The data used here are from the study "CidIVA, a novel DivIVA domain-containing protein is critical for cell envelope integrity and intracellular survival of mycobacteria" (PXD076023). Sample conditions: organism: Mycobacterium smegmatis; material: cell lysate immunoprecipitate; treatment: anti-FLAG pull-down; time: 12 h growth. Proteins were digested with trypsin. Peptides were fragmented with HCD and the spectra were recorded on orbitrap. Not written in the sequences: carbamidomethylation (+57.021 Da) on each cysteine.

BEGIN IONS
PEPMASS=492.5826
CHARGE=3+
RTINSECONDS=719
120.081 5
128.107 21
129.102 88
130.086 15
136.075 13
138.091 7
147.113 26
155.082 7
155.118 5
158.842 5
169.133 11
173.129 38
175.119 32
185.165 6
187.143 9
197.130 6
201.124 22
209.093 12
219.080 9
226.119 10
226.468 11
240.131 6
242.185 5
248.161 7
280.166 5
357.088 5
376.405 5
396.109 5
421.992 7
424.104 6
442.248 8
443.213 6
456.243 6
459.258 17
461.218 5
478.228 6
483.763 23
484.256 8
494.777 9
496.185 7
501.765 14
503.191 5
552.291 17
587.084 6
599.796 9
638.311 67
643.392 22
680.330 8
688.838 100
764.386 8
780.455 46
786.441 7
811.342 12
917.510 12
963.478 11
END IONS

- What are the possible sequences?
  VTGDDAHHNLLQR, 99%

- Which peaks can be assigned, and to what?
  173.13: a2; 175.12: y1; 201.12: b2; 240.13: b3-H2O; 459.26: y7 2+; 494.78: y8 2+; 552.29: y9 2+; 638.31: y11 2+; 643.39: y5; 680.33: y12-NH3 2+; 688.84: y12 2+; 780.46: y6; 917.51: y7

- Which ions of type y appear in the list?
  y1, y5, y6, y7, y8, y9, y11 and y12.